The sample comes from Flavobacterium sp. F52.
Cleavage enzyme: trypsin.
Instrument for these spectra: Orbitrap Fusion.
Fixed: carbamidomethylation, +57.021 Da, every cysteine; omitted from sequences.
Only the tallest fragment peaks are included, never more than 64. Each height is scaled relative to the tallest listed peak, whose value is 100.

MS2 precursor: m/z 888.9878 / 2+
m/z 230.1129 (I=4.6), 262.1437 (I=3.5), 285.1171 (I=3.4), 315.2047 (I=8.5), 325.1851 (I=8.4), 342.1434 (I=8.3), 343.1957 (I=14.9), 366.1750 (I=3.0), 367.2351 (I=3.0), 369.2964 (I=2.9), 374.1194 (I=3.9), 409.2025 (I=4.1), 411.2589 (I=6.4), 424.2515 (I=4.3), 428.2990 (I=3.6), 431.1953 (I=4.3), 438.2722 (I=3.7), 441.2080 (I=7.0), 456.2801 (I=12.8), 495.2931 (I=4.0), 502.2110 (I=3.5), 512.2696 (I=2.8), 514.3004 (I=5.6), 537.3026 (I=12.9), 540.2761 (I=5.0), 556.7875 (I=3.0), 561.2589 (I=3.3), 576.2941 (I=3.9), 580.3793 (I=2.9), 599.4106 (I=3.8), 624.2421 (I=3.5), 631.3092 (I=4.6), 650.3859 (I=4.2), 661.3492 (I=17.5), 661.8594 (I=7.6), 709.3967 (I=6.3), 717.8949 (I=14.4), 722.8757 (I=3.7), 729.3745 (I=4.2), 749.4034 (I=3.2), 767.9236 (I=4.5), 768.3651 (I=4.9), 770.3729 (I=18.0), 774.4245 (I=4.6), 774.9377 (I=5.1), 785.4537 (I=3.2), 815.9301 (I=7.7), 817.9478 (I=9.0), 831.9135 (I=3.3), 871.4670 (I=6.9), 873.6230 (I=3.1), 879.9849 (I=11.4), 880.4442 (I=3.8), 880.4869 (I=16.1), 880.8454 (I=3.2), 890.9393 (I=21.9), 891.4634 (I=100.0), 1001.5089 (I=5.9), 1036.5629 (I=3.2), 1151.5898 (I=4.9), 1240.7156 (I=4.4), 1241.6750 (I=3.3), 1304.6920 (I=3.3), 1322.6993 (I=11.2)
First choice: AASIIGIDEEKIKFDK 0.99
Chemical formula: C80H133N19O26
Precursor error: -3.3 ppm
Bond coverage: 11 of 15
Residues whose order the peaks leave open: G6-I7, E9-K11
Marked peaks:
- y2, 262.1437
- y3, 409.2025
- y4, 537.3026
- y5, 650.3859
- y8, 1036.5629
- y9, 1151.5898
- y9++, 576.2941
- y11++, 661.3492
- y12++, 717.8949
- y13++, 774.4245
- y14++, 817.9478
- b3, 230.1129
- b4, 343.1957
- b5, 456.2801
- b15++, 815.9301
- b4-H2O, 325.1851
- b5-H2O, 438.2722
- b6-H2O, 495.2931
- precursor-H2O++, 879.9849
- precursor-NH3++, 880.4869
- int DEE, 374.1194
- int DEEK, 502.2110